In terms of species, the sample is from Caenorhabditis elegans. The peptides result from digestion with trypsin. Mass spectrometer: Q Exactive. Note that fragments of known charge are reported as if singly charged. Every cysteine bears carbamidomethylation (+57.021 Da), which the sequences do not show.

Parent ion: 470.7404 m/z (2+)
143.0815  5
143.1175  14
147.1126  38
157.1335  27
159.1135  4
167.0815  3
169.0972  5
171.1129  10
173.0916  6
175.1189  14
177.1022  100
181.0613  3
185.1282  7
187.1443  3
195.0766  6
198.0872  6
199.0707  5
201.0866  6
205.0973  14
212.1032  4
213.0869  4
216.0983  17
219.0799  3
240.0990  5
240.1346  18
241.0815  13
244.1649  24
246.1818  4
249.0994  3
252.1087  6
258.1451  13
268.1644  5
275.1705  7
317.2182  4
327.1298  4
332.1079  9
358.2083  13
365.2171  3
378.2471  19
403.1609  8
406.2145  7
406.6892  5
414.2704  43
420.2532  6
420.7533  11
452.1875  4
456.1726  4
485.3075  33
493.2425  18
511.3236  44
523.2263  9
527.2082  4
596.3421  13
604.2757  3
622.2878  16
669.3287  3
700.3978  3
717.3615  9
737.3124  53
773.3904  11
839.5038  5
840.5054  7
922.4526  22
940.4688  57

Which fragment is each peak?
147.1126 is y1, 213.0869 is a2, 241.0815 is b2, 246.1818 is y2, 317.2182 is y3, 406.2145 is y8-H2O^2, 414.2704 is y4, 456.1726 is b4, 485.3075 is y5, 527.2082 is b5, 596.3421 is y6-NH3, 700.3978 is y7, 940.4688 is precursor

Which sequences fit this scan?
* (pyro)-QESQAPAVK: 99%

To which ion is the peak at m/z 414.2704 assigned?
The ion y4 accounts for m/z 414.2704: the last 4 residues (PAVK), charge 1+.

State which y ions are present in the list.
y1, y2, y3, y4, y5 and y7.

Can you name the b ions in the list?
b2, b4 and b5.